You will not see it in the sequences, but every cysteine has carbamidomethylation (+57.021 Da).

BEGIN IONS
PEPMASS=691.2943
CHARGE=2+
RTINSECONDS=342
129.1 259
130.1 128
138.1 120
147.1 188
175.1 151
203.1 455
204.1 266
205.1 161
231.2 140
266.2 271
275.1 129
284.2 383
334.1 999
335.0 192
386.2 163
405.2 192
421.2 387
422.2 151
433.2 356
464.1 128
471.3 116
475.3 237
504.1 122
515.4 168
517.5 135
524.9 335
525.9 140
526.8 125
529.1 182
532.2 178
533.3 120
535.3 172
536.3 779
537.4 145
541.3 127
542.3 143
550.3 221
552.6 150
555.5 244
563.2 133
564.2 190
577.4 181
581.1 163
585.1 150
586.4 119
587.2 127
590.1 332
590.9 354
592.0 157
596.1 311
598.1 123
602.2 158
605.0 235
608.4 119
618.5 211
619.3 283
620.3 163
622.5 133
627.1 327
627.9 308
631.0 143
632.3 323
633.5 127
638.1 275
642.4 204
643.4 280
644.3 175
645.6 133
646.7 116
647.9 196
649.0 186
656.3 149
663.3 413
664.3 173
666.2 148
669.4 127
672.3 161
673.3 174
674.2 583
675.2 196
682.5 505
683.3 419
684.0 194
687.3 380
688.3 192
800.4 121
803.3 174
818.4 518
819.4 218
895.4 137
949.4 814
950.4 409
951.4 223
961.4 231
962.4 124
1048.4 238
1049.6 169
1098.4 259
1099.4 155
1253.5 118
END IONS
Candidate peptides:
#1 SDMVMMHEHHK (almost certain)
Modified residues: none | Matched intensity: 42% | Bonds covered: 10 of 10 | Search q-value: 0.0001 | Protein match: Peptidyl-glycine alpha-amidating monooxygenase (PAM, P19021) | Position in protein: 353-363 | Taxon: Homo sapiens | Residues whose order the peaks leave open: none
Assignments: y1-18 129.1 | y1 147.1 | a2 175.1 | b2 203.1 | y2-18 266.2 | y2 284.2 | b3 334.1 | a4 405.2 | y3 421.2 | y3 iso1 422.2 | b4 433.2 | y7^2 475.3 | y8^2 524.9 | y4 550.3 | b5 564.2 | y9^2 590.1 | y10^2 647.9 | precursor-18^2 682.5 | y5 687.3 | y5 iso1 688.3 | y6-18 800.4 | y6 818.4 | y6 iso1 819.4 | y7 949.4 | y7 iso1 950.4 | b8 961.4 | b8 iso1 962.4 | y8 1048.4 | y8 iso1 1049.6 | b9 1098.4 | b9 iso1 1099.4

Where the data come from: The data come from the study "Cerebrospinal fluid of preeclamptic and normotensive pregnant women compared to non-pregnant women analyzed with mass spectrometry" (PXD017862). Derived from Homo sapiens. Sample conditions: material: cerebrospinal fluid; clinical group: preeclampsia. Proteolysis was carried out with trypsin. The mass spectrometer was Orbitrap Fusion Lumos. The fragment scans are low resolution (about ±0.5 m/z).